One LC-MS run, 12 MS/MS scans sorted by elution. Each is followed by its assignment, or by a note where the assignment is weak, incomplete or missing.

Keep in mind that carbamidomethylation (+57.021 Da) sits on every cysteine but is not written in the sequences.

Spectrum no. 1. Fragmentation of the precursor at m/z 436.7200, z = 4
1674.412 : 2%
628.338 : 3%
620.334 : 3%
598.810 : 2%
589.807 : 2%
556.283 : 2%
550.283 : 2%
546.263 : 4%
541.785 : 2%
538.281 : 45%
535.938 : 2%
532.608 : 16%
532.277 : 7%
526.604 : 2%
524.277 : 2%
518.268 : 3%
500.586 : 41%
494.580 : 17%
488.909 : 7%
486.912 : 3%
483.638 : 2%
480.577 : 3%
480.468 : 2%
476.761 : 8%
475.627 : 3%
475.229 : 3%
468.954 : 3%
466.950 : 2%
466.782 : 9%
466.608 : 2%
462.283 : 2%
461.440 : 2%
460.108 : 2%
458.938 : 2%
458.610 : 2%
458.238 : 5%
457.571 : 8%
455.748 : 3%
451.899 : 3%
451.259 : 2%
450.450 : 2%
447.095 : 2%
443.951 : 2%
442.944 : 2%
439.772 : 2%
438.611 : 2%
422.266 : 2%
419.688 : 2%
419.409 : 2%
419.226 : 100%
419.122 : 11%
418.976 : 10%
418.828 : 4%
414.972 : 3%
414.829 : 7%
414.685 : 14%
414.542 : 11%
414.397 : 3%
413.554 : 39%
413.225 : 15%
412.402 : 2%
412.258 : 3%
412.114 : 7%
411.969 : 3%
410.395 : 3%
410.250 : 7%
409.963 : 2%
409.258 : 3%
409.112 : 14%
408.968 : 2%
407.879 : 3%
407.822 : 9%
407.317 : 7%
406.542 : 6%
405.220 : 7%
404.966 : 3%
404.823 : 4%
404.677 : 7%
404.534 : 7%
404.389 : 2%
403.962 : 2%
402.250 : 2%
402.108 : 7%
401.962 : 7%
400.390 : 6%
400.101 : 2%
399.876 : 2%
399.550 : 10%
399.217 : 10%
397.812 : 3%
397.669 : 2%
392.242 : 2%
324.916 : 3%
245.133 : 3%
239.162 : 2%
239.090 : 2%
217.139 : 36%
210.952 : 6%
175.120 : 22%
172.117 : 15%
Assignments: y1 (175.120) | y6^2+ (451.259) | y9^2+ (628.338) | y9^3+ (419.226) | y10^3+ (457.571) | y11^3+ (500.586) | y12^3+ (538.281) | y12^4+ (403.962) | b2 (245.133) | a2 (217.139)
Call: MLEDPQERERRER (prob. 75%); or anything else (prob. 25%)

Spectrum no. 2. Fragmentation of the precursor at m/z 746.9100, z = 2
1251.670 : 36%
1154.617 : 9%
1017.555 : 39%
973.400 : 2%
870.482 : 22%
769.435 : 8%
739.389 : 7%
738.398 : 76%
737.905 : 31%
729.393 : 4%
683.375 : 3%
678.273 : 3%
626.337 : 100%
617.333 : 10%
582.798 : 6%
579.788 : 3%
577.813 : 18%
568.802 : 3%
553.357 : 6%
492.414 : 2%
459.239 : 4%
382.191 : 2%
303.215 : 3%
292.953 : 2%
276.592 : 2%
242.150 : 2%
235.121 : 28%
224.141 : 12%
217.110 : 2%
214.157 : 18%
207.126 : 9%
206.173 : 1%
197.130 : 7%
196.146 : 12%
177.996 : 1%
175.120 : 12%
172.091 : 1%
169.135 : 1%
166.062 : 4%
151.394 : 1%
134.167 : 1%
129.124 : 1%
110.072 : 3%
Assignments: y1 (175.120) | y2 (303.215) | y4 (553.357) | y6 (769.435) | y7 (870.482) | y8 (1017.555) | y9 (1154.617) | y9^2+ (577.813) | y10 (1251.670) | y10^2+ (626.337) | b2 (242.150) | y9-H2O^2+ (568.802) | y10-H2O^2+ (617.333) | b2-H2O (224.141) | b4-NH3 (459.239) | a2 (214.157) | precursor-H2O^2+ (737.905) | precursor-NH3^2+ (738.398) | internal PH-CO (207.126) | internal PH (235.121) | internal PHF (382.191) | Imm-H (110.072)
Call: QLPHFTSEHIKR (prob. 99%)

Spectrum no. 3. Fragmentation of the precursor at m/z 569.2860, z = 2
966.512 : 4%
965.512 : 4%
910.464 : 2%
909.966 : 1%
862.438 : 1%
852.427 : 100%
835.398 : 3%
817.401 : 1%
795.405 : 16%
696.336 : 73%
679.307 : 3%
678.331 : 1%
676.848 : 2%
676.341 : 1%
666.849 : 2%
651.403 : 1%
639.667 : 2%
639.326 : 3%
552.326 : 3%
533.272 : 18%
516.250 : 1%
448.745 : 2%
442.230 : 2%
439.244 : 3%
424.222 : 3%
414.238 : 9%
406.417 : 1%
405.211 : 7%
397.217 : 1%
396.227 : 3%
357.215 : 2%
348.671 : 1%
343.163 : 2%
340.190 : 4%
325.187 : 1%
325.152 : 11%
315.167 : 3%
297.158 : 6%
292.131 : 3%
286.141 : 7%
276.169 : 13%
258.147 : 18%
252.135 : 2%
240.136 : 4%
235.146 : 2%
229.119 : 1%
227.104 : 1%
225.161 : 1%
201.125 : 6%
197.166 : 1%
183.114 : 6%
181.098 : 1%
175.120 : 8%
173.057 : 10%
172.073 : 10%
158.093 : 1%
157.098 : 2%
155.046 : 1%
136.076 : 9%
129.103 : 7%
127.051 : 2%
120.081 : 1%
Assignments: y1 (175.120) | y2 (276.169) | y3 (405.211) | y4 (533.272) | y5 (696.336) | y5^2+ (348.671) | y6 (795.405) | y7 (852.427) | y8 (965.512) | b2 (173.057) | b3 (286.141) | b4 (343.163) | b5 (442.230) | y1-NH3 (158.093) | y4-NH3 (516.250) | y5-H2O (678.331) | y5-NH3 (679.307) | y7-NH3 (835.398) | b2-H2O (155.046) | b4-H2O (325.152) | b5-H2O (424.222) | a3 (258.147) | a4 (315.167) | a5 (414.238) | internal GV-CO (129.103) | internal GV (157.098) | internal N(deam)L-CO (201.125) | internal N(deam)L (229.119) | internal YQ (292.131) | Imm-Y (136.076) | y8 M+1 (966.512)
Call: GN(deam)LGVYQETR (prob. 99%)

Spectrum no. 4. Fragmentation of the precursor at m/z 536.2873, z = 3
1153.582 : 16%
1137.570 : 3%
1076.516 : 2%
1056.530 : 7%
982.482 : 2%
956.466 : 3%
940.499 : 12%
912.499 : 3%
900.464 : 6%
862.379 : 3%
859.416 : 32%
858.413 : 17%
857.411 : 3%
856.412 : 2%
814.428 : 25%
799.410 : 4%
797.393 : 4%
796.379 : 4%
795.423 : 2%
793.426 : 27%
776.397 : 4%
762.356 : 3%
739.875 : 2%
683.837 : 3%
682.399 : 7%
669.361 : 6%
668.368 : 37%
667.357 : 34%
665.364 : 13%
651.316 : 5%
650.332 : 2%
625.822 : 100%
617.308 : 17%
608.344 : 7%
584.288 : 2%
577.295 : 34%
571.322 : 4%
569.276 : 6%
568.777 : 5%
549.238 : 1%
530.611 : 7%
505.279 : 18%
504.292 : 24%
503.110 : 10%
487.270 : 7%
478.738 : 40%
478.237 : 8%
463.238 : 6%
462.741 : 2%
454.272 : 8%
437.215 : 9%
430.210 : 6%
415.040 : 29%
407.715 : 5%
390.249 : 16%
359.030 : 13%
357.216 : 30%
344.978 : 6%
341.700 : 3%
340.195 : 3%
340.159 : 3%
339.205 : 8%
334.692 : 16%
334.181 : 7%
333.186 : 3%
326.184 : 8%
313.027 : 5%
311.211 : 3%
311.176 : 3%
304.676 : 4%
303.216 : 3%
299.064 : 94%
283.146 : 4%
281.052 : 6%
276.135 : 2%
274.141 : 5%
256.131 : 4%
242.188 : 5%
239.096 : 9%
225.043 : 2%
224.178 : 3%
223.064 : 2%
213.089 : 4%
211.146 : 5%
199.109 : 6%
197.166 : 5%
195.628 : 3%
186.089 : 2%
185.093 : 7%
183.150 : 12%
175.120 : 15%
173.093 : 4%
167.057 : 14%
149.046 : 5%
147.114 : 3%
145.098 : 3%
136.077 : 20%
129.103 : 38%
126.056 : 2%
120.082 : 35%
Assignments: y1 (175.120) | y2 (303.216) | y3 (390.249) | y3^2+ (195.628) | y4 (504.292) | y5 (667.357) | y5^2+ (334.181) | y6 (814.428) | y6^2+ (407.715) | y9 (1056.530) | y10 (1153.582) | y10^2+ (577.295) | y11^2+ (625.822) | y13^2+ (739.875) | b2 (242.188) | b3 (357.216) | b4 (454.272) | b6 (608.344) | b6^2+ (304.676) | b7 (665.364) | b7^2+ (333.186) | b8 (793.426) | b9 (940.499) | y4-NH3 (487.270) | y5-NH3 (650.332) | y6-NH3 (797.393) | y7-H2O^2+ (462.741) | y7-NH3^2+ (463.238) | y8-NH3 (982.482) | y10-NH3^2+ (568.777) | y11-NH3^2+ (617.308) | b2-H2O (224.178) | b3-H2O (339.205) | b8-NH3 (776.397) | a9 (912.499) | precursor-NH3^3+ (530.611) | internal DP-CO (185.093) | internal GQ (186.089) | internal DP (213.089) | internal QF (276.135) | internal PPGGQ (437.215) | internal PPGGQF (584.288) | Imm-F (120.082) | Imm-Y (136.077) | y10-NH3^2+ M+1 (569.276)
Call: KLDPPGGQFYNSKR (prob. 99%)

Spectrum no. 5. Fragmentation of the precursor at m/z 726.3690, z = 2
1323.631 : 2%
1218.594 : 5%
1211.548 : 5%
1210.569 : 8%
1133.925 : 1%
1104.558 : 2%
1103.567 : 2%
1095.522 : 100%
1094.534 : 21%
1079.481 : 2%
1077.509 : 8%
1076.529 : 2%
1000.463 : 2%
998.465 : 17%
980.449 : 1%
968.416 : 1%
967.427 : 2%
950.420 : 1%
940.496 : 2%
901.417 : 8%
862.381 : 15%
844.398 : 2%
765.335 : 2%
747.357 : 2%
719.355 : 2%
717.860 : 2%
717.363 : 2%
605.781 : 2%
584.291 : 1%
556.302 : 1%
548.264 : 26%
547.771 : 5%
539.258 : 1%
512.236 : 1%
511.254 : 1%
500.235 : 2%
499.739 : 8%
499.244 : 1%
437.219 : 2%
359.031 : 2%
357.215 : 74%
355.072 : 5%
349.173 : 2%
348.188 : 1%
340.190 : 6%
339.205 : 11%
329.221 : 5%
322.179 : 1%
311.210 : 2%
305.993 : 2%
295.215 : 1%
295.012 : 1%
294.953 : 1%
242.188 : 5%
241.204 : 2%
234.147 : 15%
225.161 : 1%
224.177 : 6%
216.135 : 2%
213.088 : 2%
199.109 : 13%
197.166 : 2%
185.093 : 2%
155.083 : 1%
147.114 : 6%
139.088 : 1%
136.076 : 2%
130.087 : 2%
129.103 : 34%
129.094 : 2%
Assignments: y1 (147.114) | y2 (234.147) | y3 (349.173) | y4 (512.236) | y7 (844.398) | y8 (901.417) | y9 (998.465) | y9^2+ (499.739) | y10 (1095.522) | y10^2+ (548.264) | y11 (1210.569) | y11^2+ (605.781) | y12 (1323.631) | b2 (242.188) | b3 (357.215) | b9 (940.496) | b10 (1103.567) | b11 (1218.594) | y1-H2O (129.103) | y1-NH3 (130.087) | y2-H2O (216.135) | y9-H2O (980.449) | y10-H2O (1077.509) | y10-H2O^2+ (539.258) | b2-H2O (224.177) | b2-NH3 (225.161) | b3-H2O (339.205) | b3-NH3 (340.190) | a3 (329.221) | precursor-H2O^2+ (717.363) | precursor-NH3^2+ (717.860) | internal PG (155.083) | internal DP-CO (185.093) | internal DP (213.088) | internal PPGGQ (437.219) | internal PPGGQF (584.291) | Imm-Y (136.076)
Call: KLDPPGGQFYN(deam)SK (prob. 99%)

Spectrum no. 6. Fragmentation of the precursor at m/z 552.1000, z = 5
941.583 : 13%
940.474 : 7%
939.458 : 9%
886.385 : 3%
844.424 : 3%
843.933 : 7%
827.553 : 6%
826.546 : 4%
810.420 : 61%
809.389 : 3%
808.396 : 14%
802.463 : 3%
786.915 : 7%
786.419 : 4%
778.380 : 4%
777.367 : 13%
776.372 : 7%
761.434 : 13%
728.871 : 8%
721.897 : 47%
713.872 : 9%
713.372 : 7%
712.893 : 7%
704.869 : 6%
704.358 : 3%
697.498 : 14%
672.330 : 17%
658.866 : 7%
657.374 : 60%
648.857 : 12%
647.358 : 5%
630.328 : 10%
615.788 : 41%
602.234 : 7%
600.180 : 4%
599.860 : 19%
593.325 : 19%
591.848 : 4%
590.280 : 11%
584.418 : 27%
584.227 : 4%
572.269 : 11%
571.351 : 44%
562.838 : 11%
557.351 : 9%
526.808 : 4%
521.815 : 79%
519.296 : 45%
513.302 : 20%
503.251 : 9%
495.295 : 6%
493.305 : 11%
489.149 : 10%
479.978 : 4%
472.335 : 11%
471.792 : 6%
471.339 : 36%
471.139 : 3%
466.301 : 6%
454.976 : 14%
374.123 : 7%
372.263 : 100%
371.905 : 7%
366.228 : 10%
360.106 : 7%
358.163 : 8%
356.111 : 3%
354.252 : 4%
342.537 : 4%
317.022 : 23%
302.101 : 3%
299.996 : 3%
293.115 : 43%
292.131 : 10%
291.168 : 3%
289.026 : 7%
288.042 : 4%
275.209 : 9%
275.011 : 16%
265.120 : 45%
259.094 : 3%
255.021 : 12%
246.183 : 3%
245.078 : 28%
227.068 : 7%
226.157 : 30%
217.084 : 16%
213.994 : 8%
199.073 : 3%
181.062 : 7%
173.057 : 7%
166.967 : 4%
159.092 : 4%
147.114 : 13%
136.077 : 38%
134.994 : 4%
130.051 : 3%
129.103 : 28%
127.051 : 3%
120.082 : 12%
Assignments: y1 (147.114) | y2 (275.209) | y3 (372.263) | y5 (584.418) | y6 (697.498) | y7 (826.546) | y10^2+ (593.325) | y14^2+ (808.396) | b2 (226.157) | b8^2+ (493.305) | b9^2+ (521.815) | b10^2+ (571.351) | b11^2+ (599.860) | b12^2+ (657.374) | b13^2+ (721.897) | b14^2+ (786.419) | b15^2+ (843.933) | y1-H2O (129.103) | y3-H2O (354.252) | y9-H2O^2+ (526.808) | b9-NH3^2+ (513.302) | b10-NH3^2+ (562.838) | b12-NH3^2+ (648.857) | b13-H2O^2+ (712.893) | internal GD (173.057) | internal DE-CO (217.084) | internal DE-H2O (227.068) | internal DE (245.078) | internal EE (259.094) | internal GDE (302.101) | internal DEE-H2O (356.111) | internal DEI (358.163) | internal DED (360.106) | internal DEE (374.123) | internal DEED (489.149) | Imm-F (120.082) | b14^2+ M+1 (786.915)
Call: PKRKVTFQGVGDEEDEDEIIVPKK (prob. 99%)

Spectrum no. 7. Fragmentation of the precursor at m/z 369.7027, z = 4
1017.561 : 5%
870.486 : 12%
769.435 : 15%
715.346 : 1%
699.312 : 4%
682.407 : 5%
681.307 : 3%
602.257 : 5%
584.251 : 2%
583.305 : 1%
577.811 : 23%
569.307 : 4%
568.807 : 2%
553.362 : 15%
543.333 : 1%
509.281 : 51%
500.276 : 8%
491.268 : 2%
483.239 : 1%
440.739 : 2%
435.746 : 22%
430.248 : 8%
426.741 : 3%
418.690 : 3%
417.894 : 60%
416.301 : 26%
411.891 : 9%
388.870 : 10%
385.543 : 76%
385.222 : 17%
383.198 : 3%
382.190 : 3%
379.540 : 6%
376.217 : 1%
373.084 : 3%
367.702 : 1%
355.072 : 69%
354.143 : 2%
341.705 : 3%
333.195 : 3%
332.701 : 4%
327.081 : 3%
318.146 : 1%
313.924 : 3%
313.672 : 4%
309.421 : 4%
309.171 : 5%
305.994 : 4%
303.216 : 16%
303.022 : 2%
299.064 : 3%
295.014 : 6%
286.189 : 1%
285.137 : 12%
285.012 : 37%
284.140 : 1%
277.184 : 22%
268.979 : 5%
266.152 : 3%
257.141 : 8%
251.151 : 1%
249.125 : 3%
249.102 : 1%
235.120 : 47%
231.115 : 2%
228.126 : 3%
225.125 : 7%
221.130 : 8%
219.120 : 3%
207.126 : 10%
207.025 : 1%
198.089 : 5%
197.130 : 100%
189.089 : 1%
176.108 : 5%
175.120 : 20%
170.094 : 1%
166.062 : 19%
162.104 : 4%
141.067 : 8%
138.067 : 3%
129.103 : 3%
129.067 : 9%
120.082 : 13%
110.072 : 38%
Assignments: y1 (175.120) | y2 (303.216) | y3 (416.301) | y4 (553.362) | y4^2+ (277.184) | y5 (682.407) | y5^2+ (341.705) | y6 (769.435) | y6^2+ (385.222) | y7 (870.486) | y7^2+ (435.746) | y8 (1017.561) | y8^2+ (509.281) | y9^2+ (577.811) | y9^3+ (385.543) | y10^3+ (417.894) | y10^4+ (313.672) | b2 (225.125) | y2-NH3 (286.189) | y5-H2O^2+ (332.701) | y5-NH3^2+ (333.195) | y6-H2O^2+ (376.217) | y7-H2O^2+ (426.741) | y8-H2O^2+ (500.276) | y9-H2O^2+ (568.807) | a2 (197.130) | internal TS (189.089) | internal PH-CO (207.126) | internal FT-CO (221.130) | internal FT-H2O (231.115) | internal PH (235.120) | internal FT (249.125) | internal HI (251.151) | internal HF-CO (257.141) | internal HF (285.137) | internal SEH (354.143) | internal PHF (382.190) | internal PHFT (483.239) | internal PHFTSE (699.312) | Imm-H (110.072) | Imm-F (120.082) | y10^4+ M+1 (313.924)
Call: (pyro)-QLPHFTSEHIKR (prob. 99%)

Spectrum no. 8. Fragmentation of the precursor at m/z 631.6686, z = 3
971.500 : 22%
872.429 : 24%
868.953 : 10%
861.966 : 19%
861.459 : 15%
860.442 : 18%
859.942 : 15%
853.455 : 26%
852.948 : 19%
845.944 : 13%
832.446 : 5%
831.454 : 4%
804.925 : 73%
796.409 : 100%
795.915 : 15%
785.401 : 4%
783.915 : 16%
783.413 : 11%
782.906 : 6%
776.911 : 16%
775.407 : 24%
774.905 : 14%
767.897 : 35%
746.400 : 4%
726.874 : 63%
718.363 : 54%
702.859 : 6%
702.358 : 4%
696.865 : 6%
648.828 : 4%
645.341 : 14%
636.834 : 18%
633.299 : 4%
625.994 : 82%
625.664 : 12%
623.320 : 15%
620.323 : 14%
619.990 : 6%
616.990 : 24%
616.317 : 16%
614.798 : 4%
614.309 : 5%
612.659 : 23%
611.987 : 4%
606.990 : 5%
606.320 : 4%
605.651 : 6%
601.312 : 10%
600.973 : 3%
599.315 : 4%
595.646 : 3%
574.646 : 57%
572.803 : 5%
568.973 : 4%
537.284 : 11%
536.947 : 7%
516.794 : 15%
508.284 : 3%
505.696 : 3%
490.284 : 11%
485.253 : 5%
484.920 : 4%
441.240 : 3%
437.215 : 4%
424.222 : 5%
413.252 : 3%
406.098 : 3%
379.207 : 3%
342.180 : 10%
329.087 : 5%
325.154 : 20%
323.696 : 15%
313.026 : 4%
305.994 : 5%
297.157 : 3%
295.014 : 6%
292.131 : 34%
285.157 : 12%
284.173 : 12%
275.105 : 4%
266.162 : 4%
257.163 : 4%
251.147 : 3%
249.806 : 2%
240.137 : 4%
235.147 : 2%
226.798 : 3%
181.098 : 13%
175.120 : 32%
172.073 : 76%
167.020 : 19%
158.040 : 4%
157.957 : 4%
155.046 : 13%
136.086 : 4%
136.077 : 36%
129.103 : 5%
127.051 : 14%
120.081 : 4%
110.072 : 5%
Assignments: y1 (175.120) | y4 (490.284) | y5^2+ (323.696) | y8^2+ (516.794) | y10^2+ (645.341) | y11^2+ (726.874) | y13^2+ (804.925) | y13^3+ (536.947) | y14^2+ (861.459) | y14^3+ (574.646) | y15^3+ (612.659) | b2 (172.073) | b3 (285.157) | b4 (342.180) | b12^2+ (702.358) | b15^2+ (859.942) | y6-H2O^2+ (379.207) | y8-NH3^2+ (508.284) | y9-NH3^2+ (572.803) | y10-NH3^2+ (636.834) | y11-NH3^2+ (718.363) | y12-NH3^2+ (767.897) | y13-H2O^2+ (795.915) | y13-NH3^2+ (796.409) | y14-NH3^2+ (852.948) | b2-NH3 (155.046) | b4-NH3 (325.154) | b5-NH3 (424.222) | a3 (257.163) | precursor-H2O^3+ (625.664) | precursor-NH3^3+ (625.994) | internal YQ (292.131) | Imm-Y (136.077) | y13^3+ M+1 (537.284) | b12^2+ M+1 (702.859) | y14-NH3^2+ M+1 (853.455) | b15^2+ M+1 (860.442) | y14^2+ M+1 (861.966)
Call: GNLGVYQETRERLAMR (prob. 99%)

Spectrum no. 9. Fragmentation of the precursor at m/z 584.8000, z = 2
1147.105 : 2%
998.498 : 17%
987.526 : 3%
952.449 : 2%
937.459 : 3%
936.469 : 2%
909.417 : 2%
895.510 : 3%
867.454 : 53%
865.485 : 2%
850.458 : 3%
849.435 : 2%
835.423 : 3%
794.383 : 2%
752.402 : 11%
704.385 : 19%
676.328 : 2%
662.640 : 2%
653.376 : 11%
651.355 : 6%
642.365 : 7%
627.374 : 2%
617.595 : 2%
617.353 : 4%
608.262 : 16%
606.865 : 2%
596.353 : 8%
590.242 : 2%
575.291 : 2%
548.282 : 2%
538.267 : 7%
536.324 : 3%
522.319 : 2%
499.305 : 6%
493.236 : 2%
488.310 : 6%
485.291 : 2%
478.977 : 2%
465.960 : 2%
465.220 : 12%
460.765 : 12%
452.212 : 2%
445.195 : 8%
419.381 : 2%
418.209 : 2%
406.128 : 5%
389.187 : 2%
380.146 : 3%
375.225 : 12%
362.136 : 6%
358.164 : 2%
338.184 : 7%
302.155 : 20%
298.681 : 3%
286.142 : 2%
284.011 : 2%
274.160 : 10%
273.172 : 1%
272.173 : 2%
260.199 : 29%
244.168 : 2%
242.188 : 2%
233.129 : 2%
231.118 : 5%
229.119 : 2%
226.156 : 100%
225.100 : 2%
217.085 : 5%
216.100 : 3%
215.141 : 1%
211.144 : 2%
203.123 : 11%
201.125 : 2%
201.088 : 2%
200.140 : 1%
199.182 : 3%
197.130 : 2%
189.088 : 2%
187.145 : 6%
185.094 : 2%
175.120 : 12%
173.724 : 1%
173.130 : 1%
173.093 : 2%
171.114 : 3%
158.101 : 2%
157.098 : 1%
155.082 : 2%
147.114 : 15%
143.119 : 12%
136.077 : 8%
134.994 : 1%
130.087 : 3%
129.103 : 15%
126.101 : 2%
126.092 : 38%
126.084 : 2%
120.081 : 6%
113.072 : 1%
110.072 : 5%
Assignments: y1 (147.114) | y2 (260.199) | y3 (375.225) | y4 (488.310) | y5 (617.353) | y6 (704.385) | y7 (867.454) | y8 (998.498) | b1 (171.114) | b2 (302.155) | b3 (465.220) | b6 (794.383) | b7 (909.417) | y1-H2O (129.103) | y1-NH3 (130.087) | y2-H2O (242.188) | y7-H2O (849.435) | b6-NH3^2+ (389.187) | a1 (143.119) | a2 (274.160) | internal EID (358.164) | internal YSE-H2O (362.136) | internal YSE (380.146) | internal SEID (445.195) | internal YSEI (493.236) | Imm-Y (136.077)
Call: (ac)-KMYSEIDIK (prob. 75%); or K(ac)MYSEIDIK (prob. 15%)
These differ only in where the modification sits.

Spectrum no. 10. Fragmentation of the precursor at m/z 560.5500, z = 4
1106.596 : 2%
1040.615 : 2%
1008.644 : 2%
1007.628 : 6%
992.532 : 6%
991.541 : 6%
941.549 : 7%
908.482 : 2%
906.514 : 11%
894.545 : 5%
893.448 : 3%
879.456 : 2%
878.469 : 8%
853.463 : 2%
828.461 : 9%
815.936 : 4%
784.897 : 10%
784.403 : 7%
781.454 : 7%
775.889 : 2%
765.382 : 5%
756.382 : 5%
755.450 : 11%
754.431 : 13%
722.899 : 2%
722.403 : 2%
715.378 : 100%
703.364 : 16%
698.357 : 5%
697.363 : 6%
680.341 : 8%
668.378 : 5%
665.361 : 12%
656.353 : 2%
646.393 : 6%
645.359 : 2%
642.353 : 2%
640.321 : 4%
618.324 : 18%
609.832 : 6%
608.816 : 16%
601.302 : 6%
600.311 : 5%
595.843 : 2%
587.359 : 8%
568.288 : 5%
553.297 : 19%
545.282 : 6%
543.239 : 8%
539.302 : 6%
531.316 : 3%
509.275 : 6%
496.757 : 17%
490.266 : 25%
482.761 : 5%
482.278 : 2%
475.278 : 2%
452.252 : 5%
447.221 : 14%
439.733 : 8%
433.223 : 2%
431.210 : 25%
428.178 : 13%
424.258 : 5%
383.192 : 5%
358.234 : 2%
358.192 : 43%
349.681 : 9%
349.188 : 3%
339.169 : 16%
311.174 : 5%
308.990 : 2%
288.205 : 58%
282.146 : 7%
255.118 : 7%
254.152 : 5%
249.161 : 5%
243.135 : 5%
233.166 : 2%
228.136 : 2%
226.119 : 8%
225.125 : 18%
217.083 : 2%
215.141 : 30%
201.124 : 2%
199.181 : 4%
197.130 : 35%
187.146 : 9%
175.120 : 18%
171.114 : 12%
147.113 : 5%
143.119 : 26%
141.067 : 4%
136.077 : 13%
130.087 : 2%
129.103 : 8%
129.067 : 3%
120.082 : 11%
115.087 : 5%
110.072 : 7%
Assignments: y1 (175.120) | y2 (288.205) | y4 (490.266) | y5 (618.324) | y6 (715.378) | y6^2+ (358.192) | y7 (828.461) | y8 (941.549) | y9 (1040.615) | b2 (243.135) | y5-H2O (600.311) | y5-NH3 (601.302) | y6-H2O (697.363) | y6-NH3 (698.357) | y6-H2O^2+ (349.188) | y6-NH3^2+ (349.681) | b2-H2O (225.125) | b3-H2O (282.146) | b4-H2O (339.169) | b5-H2O (452.252) | b6-H2O (509.275) | b7-H2O (640.321) | a2 (215.141) | internal LG-CO (143.119) | internal LG (171.114) | internal LS (201.124) | internal PQ (226.119) | internal LGG (228.136) | internal PQSD (428.178) | Imm-H (110.072)
Call: ELGGLGMLSM(ox)GHVLIPQSDLR (prob. 80%); or ELGGLGM(ox)LSMGHVLIPQSDLR (prob. 5%)
These differ only in where the modification sits.

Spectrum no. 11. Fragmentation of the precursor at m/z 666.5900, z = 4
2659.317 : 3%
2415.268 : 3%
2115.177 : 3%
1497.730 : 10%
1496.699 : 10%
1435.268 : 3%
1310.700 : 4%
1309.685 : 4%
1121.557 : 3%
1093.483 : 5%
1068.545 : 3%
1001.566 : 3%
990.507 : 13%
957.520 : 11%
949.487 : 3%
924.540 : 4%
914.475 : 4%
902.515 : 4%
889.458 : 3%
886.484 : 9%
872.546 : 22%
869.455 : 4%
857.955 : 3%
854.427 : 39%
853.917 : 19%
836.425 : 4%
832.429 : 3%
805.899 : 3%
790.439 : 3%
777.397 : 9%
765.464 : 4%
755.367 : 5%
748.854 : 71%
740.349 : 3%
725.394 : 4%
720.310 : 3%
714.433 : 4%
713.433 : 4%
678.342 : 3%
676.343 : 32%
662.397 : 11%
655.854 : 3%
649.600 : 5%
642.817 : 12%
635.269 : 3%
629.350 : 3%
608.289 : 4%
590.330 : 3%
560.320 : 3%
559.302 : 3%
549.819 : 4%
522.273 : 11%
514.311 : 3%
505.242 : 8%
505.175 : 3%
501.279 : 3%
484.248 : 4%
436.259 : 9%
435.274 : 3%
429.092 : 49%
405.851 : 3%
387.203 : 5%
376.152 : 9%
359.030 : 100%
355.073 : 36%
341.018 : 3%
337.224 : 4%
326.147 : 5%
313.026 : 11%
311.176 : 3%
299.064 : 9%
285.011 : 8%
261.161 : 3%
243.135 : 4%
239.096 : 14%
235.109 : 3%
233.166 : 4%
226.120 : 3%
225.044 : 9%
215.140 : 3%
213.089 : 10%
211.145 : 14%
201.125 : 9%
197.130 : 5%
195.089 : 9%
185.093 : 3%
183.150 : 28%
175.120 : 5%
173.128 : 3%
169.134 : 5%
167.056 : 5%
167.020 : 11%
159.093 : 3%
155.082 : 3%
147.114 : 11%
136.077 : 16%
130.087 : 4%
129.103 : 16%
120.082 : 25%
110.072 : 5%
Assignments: y1 (147.114) | y8 (990.507) | y9 (1121.557) | y10^2+ (642.817) | y12 (1496.699) | y12^2+ (748.854) | y14^2+ (853.917) | y24^3+ (869.455) | b2 (155.082) | b4 (326.147) | b6 (522.273) | b8 (676.343) | b10 (886.484) | b11 (957.520) | y1-H2O (129.103) | y1-NH3 (130.087) | y12-NH3^2+ (740.349) | b6-NH3 (505.242) | internal PDY (376.152) | internal PGPLA (436.259) | Imm-Y (136.077)
Call: GPGNPVPGPLAPLPDYMSEEKLQEK (prob. 90%)

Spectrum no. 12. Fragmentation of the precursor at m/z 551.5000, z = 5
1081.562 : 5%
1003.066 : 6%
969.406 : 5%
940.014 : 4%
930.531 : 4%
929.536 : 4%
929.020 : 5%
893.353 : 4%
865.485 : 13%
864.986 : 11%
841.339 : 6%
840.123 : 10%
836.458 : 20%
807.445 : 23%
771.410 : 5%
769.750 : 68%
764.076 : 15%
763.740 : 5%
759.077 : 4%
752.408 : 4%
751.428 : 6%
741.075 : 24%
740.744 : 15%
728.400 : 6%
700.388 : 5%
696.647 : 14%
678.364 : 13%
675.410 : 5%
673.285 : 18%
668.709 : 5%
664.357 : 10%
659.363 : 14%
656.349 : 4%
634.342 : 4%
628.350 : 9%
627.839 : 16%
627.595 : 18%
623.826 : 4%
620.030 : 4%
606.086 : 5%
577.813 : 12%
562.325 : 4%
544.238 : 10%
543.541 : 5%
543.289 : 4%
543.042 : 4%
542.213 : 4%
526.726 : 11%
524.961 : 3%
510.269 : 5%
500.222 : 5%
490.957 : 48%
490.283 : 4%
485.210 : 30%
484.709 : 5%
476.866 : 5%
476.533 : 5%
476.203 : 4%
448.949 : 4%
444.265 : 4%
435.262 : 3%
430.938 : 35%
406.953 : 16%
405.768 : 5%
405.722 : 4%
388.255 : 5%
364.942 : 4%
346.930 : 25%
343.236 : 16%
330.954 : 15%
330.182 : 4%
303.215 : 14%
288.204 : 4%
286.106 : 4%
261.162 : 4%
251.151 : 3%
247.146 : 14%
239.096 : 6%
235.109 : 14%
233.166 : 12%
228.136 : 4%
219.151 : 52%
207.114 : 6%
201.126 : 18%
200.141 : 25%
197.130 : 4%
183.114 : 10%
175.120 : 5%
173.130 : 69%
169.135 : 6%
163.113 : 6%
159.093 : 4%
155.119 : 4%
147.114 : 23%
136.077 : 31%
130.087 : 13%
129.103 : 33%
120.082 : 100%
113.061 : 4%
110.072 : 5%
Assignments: y1 (147.114) | y3 (388.255) | y7^2+ (444.265) | y12^2+ (751.428) | y14^2+ (864.986) | y15^2+ (929.020) | y16^3+ (668.709) | y18^3+ (740.744) | y19^3+ (769.750) | y20^3+ (807.445) | y21^3+ (836.458) | b2 (247.146) | y1-H2O (129.103) | y1-NH3 (130.087) | y7-H2O^2+ (435.262) | a2 (219.151) | internal REEE (544.238) | Imm-F (120.082) | y18^3+ M+1 (741.075) | y14^2+ M+1 (865.485)
Call: VFSLSSEFKNITVREEEKLELQK (prob. 90%)

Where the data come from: Origin (species): Homo sapiens. Proteolytic enzyme: trypsin. Fragmentation by HCD.